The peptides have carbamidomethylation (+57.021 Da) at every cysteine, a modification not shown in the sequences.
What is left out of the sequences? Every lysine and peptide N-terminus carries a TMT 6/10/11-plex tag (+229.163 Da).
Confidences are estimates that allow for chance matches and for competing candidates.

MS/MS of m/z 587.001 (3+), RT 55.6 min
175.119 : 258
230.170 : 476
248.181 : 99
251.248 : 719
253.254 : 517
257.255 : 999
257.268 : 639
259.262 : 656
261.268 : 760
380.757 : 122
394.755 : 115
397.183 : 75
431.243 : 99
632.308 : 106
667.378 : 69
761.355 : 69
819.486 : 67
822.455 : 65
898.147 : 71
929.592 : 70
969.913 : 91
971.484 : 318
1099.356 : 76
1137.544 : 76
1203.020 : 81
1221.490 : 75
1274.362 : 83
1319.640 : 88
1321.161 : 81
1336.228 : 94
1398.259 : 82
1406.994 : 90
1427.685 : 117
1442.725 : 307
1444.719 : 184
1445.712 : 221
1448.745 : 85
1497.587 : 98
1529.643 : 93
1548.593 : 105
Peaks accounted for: 230.170 [whole tag]; 971.484 [y8]; 175.119 [y1]; 394.755 [b3++]; 632.308 [y5]; 431.243 [b2]; 761.355 [y6]
Hits:
#1 SNKPLESNQQR (90%)
Modifications: only the fixed ones
Formula: C68[13C]8H129N21[15N]2O24
Calculated mass: 1757.9790 Da
Matched intensity: 17%
Backbone bonds with an ion: 5 of 10
Protein match: Ig-like domain-containing protein (MGAL_10B026693, A0A8B6D2Z2)
Species: Mytilus galloprovincialis
Observed mass: 1757.981 Da
Stretches of unproven order: S1-N2, P4-L5, S7-Q10

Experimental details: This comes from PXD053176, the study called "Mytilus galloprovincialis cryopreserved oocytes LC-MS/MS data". Organism of origin: Mytilus galloprovincialis. The study tests how two cryoprotectants, dimethyl sulfoxide and ethylene glycol, affect Mediterranean mussel oocytes, either alone with flash freezing or followed by monitored slow freezing, against seawater controls. Oocytes from four females were split into five treatments. The 20 samples were TMT-labelled and pooled, so each run holds a mix of conditions. Sample details: material: oocytes; multiplexed conditions: seawater control, DMSO 1.5 M, ethylene glycol 1.5 M, each cryoprotectant with flash freezing or monitored slow freezing; fraction: 5. Proteins were cut into peptides with trypsin. What were the spectra measured on? LTQ Orbitrap Elite.